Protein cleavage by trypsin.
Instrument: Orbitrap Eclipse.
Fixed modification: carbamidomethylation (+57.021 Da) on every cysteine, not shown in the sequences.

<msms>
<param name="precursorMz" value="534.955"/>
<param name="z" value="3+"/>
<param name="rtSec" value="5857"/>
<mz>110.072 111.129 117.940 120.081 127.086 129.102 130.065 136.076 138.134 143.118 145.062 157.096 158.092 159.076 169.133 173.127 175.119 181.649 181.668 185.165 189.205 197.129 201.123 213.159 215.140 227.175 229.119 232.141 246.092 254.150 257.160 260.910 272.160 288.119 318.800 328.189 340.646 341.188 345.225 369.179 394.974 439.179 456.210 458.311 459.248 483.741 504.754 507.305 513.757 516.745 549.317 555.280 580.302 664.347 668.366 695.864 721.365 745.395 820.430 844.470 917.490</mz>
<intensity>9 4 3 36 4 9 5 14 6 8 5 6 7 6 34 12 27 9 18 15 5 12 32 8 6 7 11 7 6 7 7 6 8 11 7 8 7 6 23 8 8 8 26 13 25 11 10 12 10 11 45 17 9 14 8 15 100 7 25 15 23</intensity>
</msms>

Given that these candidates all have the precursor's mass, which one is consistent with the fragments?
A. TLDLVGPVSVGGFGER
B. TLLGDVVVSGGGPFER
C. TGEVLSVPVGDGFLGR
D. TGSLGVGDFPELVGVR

Best fit: C
b and y ions matched in the spectrum: 3 for A, 2 for B, 11 for C and 2 for D.

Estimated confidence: 0.99
Fragment assignments:
721.365	y7
549.317	y5
120.081	imm. F
169.133	int(VP-CO)
201.123	int(LS)
175.119	y1
820.430	y8
459.248	y9(2+)
917.490	y9
345.225	y3
185.165	int(VL-CO)
664.347	y6
173.127	int(LS-CO)
197.129	int(VP)
288.119	b3
229.119	int(EV)
129.102	int(VG-CO)
668.366	b7-H2O
213.159	int(VL)
369.179	b4-H2O
254.150	int(PVG)
158.092	y1-NH3
232.141	y2
159.076	b2
157.096	int(VG)